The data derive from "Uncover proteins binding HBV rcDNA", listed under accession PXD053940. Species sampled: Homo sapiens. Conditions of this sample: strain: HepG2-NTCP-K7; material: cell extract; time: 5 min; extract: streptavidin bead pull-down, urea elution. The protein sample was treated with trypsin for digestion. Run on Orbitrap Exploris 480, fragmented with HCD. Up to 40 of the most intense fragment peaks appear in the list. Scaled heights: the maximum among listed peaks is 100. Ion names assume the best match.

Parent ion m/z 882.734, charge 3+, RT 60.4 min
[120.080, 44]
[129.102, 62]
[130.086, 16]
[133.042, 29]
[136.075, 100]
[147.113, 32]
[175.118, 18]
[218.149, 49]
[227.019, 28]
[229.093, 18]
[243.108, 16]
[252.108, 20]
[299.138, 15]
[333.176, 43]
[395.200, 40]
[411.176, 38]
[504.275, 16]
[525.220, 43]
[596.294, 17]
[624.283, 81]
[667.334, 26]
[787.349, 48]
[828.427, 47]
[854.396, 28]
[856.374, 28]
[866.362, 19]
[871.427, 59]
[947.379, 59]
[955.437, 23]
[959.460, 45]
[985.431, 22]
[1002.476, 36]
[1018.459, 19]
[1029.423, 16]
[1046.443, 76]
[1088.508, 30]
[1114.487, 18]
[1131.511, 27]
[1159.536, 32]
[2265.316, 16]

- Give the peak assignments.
  120.08: immonium F | 129.10: y1-H2O | 130.09: y1-NH3 | 133.04: immonium C(cam) | 136.08: immonium Y | 147.11: y1 | 218.15: y2 | 229.09: int NN | 243.11: int NQ | 252.11: int HN | 333.18: y3 | 411.18: b3 | 504.28: y4 | 525.22: b4 | 596.29: a5 | 624.28: b5 | 667.33: y5 | 787.35: b6 | 854.40: y7-NH3 | 871.43: y7 | 947.38: b7 | 985.43: y8-NH3 | 1002.48: y8 | 1018.46: a8 | 1029.42: b8-NH3 | 1046.44: b8 | 1114.49: y9-NH3 | 1131.51: y9 | 1159.54: b9

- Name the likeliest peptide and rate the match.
  SWHNVYC[Carbamidomethyl]VINNQEMGFYK[Carbamyl]DAK
Certainty: strong, 90%

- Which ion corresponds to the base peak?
  Peak at m/z 136.075, assigned immonium Y: the immonium ion of tyrosine.

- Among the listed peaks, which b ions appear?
  b3, b4, b5, b6, b7, b8 and b9.